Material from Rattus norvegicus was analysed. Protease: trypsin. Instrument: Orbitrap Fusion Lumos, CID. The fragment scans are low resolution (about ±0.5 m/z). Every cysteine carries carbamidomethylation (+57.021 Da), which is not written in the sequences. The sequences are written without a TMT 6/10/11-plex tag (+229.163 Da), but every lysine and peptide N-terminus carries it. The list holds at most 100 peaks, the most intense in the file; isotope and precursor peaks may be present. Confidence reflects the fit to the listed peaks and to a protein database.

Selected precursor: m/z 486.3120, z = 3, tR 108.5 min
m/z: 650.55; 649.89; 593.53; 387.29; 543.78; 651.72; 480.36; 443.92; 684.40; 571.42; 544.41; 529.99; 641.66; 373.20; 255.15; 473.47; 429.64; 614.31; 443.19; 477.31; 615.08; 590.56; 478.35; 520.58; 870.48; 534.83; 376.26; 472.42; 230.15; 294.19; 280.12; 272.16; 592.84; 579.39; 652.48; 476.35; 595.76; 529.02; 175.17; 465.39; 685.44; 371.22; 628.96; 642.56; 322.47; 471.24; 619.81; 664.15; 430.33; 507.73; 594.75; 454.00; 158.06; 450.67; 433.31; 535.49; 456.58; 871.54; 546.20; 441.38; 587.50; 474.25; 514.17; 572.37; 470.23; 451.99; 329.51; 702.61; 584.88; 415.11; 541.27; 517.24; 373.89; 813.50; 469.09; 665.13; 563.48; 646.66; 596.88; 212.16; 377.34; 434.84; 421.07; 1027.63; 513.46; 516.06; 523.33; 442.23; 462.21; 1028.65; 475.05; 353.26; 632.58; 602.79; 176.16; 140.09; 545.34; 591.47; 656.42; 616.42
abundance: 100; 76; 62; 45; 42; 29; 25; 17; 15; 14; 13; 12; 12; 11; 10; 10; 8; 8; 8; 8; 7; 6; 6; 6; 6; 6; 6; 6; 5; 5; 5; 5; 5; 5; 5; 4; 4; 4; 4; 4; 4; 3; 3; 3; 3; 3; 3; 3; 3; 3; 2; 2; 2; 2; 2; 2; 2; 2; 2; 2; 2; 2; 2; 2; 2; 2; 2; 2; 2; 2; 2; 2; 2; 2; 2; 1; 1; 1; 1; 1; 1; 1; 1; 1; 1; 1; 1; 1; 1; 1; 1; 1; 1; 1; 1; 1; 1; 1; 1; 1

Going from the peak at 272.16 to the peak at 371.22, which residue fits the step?
The gap equals 99.06 and corresponds to valine (V), which has a residue mass of 99.07.

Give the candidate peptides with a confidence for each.
KGELSIVPR
Conf.: firm, 99%

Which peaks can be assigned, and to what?
158.06 [y1-NH3], 175.17 [y1], 255.15 [y2-NH3], 272.16 [y2], 371.22 [y3], 387.29 [b3 2+], 443.92 [b4 2+], 480.36 [precursor-H2O 3+], 543.78 [b6 2+], 571.42 [y5], 572.37 [y5 M+1], 593.53 [b7 2+], 641.66 [b8 2+], 684.40 [y6], 685.44 [y6 M+1], 870.48 [y8], 871.54 [y8 M+1]

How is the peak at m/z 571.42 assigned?
Peak at m/z 571.42, assigned y5: the last 5 residues (SIVPR), charge 1+.

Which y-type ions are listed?
y1, y2, y3, y5, y6 and y8.

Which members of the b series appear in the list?
b3, b4, b6, b7 and b8.

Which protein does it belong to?
Lysine--tRNA ligase (Kars1, Q5XIM7), residues 222 to 230 (not unique: other genes encoding it, 1).